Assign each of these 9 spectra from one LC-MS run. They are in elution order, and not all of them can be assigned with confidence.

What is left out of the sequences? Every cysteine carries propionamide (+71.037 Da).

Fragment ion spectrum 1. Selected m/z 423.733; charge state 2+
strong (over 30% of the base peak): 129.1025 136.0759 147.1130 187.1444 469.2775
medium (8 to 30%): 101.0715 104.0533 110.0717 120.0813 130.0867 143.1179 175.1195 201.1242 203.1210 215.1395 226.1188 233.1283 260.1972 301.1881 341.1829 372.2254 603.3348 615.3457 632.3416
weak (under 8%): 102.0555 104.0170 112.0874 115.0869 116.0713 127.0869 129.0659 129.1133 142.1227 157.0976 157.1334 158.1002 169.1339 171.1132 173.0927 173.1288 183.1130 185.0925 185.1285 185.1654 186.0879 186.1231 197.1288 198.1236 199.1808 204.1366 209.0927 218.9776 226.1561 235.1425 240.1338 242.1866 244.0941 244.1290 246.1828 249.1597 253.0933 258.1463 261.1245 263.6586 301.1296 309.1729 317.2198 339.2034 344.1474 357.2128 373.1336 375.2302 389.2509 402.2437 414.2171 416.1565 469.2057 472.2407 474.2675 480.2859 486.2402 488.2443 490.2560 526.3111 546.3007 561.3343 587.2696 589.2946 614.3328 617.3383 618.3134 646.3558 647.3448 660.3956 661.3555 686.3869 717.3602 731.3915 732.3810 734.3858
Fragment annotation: imm(E) at 102.0555 | y1-H2O at 129.1025 | y1-NH3 at 130.0867 | y1 at 147.1130 | b2-H2O at 226.1188 | b2 at 244.1290 | y2 at 246.1828 | b3-H2O at 339.2034 | b3 at 357.2128 | y3 at 375.2302 | b4 at 472.2407 | y4 at 490.2560 | y5 at 603.3348
Suggested sequence: KDLDEVK (0.65)

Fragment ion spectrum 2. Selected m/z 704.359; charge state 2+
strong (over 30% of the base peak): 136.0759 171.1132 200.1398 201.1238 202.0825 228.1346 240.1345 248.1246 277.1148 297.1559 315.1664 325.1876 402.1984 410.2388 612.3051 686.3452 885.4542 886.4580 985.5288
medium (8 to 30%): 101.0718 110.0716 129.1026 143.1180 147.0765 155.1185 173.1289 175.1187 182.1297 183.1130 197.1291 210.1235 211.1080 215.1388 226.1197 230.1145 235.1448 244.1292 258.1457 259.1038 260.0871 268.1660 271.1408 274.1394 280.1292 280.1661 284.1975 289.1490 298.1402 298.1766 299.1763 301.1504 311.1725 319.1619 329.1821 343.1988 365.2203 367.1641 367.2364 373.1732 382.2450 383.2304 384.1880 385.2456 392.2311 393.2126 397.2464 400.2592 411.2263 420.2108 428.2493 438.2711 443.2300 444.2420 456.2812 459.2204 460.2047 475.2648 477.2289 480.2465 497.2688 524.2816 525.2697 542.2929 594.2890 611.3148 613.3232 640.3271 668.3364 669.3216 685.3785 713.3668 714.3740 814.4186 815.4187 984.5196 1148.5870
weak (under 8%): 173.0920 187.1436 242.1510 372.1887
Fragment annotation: no assignments
Suggested sequence: no confident match

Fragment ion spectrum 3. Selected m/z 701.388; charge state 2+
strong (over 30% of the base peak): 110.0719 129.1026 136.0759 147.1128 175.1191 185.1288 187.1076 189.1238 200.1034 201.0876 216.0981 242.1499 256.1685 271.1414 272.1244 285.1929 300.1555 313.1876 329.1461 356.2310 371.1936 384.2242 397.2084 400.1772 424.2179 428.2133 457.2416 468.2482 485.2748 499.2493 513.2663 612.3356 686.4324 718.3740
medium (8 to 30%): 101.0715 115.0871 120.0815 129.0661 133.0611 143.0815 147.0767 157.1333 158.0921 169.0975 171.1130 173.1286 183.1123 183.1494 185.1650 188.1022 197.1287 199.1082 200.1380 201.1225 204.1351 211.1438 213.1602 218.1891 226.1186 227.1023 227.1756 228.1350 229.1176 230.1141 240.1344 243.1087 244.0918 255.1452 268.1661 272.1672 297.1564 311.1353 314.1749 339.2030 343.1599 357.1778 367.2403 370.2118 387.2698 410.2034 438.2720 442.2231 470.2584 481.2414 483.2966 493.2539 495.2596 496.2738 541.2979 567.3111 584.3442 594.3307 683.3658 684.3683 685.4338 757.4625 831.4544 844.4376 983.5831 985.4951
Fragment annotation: no assignments
Suggested sequence: unidentified

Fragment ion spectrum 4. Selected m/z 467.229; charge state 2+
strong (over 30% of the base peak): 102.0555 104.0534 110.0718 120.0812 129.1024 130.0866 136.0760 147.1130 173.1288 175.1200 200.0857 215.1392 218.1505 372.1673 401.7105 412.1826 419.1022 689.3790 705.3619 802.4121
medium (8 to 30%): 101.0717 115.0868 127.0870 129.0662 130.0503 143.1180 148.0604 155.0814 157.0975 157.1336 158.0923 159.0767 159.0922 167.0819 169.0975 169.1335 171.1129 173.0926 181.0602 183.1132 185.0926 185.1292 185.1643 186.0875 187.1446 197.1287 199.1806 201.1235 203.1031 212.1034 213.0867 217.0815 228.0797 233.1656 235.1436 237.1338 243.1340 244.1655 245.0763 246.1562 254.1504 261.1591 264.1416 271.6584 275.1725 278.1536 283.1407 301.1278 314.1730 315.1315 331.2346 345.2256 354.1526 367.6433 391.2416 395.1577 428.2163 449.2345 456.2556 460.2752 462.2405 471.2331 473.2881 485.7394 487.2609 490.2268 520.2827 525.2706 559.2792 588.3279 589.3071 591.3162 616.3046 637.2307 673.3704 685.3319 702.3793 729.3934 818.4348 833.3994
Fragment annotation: imm(E) at 102.0555 | imm(M) at 104.0534 | y1-H2O at 129.1024 | y1-NH3 at 130.0866 | y1 at 147.1130 | y2 at 278.1536 | y3 at 391.2416 | y7²⁺ at 401.7105 | y4 at 520.2827 | y5 at 591.3162 | y6 at 705.3619 | y7 at 802.4121
Suggested sequence: MPNAELMK (0.90)
Modified residues: none | Calculated mass: 932.4460 Da | Cleavages seen: 7 of 7

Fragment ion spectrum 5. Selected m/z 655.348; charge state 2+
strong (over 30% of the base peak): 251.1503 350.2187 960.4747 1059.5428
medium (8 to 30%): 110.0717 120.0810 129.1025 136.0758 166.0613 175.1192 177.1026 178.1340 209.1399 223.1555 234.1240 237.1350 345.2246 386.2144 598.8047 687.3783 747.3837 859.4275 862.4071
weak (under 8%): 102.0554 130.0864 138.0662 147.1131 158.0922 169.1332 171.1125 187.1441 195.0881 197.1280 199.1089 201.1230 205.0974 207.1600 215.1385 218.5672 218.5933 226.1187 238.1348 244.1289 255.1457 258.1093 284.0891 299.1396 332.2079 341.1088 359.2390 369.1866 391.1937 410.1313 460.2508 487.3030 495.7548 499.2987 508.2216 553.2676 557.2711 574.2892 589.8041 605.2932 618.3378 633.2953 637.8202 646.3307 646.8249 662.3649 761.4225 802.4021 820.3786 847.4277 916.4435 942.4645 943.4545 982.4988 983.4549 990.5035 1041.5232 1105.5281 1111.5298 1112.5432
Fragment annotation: no assignments
Suggested sequence: no reliable match
A peptide near this m/z would explain some peaks: GFDKDEMQAIR/2 at m/z 655.31, with y1 at 175.1192 | b2 at 205.0974 | y3 at 359.2390 | y5 at 618.3378 | y6 at 747.3837 | y7 at 862.4071 | y8 at 990.5035 | y9 at 1105.5281

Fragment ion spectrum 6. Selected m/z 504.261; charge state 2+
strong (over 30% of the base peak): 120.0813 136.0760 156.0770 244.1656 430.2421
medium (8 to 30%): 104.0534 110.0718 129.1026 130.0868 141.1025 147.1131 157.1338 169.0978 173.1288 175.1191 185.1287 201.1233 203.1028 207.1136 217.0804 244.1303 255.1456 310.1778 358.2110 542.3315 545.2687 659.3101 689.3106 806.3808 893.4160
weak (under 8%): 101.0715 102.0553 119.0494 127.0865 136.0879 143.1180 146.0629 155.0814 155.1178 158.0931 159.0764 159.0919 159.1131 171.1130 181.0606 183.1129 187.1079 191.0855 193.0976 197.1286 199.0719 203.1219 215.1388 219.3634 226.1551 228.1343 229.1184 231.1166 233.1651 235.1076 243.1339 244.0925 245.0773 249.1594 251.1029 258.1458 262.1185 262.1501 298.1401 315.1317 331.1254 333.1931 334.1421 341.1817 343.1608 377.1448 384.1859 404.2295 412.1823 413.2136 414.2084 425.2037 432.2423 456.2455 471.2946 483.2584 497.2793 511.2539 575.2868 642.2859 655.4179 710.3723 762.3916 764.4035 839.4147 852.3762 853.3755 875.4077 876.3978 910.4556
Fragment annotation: no assignments
Suggested sequence: unassigned

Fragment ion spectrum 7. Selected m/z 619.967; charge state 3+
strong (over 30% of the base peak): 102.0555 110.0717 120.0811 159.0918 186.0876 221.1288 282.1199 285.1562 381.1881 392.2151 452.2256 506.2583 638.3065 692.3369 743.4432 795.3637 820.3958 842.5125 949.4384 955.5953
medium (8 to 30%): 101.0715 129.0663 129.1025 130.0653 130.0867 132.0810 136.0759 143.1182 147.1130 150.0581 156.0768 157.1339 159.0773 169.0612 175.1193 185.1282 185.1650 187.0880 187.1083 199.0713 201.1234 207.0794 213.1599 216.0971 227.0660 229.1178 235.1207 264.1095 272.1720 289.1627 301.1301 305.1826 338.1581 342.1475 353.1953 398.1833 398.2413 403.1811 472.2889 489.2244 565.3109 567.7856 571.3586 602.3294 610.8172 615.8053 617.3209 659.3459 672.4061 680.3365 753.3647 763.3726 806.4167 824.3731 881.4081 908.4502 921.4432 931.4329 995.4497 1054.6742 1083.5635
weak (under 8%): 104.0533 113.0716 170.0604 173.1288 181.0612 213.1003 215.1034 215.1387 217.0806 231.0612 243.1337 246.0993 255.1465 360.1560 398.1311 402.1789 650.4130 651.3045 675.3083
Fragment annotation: no assignments
Suggested sequence: unassigned

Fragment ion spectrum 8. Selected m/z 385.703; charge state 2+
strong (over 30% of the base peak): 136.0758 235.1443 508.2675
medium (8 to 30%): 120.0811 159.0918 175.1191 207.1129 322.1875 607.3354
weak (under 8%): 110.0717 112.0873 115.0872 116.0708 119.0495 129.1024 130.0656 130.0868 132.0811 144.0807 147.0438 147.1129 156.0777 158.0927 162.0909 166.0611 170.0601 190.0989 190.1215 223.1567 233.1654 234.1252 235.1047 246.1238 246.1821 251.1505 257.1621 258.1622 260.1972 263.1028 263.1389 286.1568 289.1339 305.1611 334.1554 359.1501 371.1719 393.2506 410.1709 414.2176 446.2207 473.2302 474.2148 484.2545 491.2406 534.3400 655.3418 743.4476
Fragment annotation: no assignments
Suggested sequence: unidentified

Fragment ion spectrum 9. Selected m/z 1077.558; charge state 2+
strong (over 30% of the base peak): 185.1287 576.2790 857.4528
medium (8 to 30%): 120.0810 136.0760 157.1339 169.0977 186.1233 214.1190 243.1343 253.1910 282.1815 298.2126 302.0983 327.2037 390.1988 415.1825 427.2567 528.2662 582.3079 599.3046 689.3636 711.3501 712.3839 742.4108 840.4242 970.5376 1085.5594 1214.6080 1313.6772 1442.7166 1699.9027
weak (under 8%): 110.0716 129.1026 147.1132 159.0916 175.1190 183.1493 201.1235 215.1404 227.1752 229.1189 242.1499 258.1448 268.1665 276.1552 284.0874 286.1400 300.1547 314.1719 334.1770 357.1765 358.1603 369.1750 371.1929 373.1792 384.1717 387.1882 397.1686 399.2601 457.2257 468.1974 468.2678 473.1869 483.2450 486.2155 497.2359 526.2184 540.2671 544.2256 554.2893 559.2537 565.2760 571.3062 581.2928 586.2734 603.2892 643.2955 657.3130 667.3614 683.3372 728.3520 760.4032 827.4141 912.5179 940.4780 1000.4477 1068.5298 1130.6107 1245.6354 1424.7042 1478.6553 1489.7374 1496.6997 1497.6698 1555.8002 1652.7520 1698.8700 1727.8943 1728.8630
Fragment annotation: y1-H2O at 129.1026 | y1 at 147.1132 | a2 at 157.1339 | imm(W) at 159.0916 | internal-PA at 169.0977 | b2 at 185.1287 | internal-DI-CO at 201.1235 | internal-IE-CO at 215.1404 | internal-LI at 227.1752 | internal-DI at 229.1189 | internal-IE at 243.1343 | y2-H2O at 258.1448 | y2 at 276.1552 | internal-IPA at 282.1815 | internal-EGD-H2O at 284.0874 | internal-GDI at 286.1400 | b3 at 298.2126 | internal-IEG at 300.1547 | internal-EGD at 302.0983 | internal-DIE at 358.1603 | y3 at 390.1988 | a4 at 399.2601 | internal-IEGD at 415.1825 | b4 at 427.2567 | internal-EVED at 473.1869 | y4-NH3 at 559.2537 | a6 at 571.3062 | y4 at 576.2790 | b6-H2O at 581.2928 | internal-PALWN at 582.3079 | b6 at 599.3046 | y5 at 689.3636 | internal-PALWNE at 711.3501 | b7 at 712.3839 | y6 at 760.4032 | y7-NH3 at 840.4242 | y7 at 857.4528 | y8 at 970.5376 | y9 at 1085.5594 | y10 at 1214.6080 | y11 at 1313.6772 | y12-H2O at 1424.7042 | y12 at 1442.7166 | y13 at 1555.8002
Suggested sequence: ALIEGDIEVEDIPALWNEK (0.99)
Modified residues: none | Calculated mass: 2153.0892 Da | Cleavages seen: 16 of 18

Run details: Peptides were produced with trypsin as the protease. The data come from Q Exactive.